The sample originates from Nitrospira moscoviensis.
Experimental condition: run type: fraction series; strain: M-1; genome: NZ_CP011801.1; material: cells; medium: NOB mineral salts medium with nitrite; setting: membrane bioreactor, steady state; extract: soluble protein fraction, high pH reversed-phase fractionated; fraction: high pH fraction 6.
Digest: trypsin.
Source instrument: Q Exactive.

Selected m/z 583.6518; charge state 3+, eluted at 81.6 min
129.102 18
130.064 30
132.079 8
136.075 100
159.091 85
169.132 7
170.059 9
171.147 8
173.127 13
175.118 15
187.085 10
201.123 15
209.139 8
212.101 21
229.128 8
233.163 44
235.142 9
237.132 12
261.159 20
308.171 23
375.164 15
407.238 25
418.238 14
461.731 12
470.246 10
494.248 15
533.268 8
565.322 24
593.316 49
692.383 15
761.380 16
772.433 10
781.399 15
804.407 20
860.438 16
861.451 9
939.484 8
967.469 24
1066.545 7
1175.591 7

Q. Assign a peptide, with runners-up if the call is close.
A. LFISLTDVVIN[Deamidated]DKDR (prob. 0.95)

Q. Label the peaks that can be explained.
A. {"233.163": "a2", "261.159": "b2", "860.438": "y7", "761.380": "y6", "175.118": "y1", "418.238": "y3", "772.433": "b7-H2O", "533.268": "y4", "1175.591": "y10"}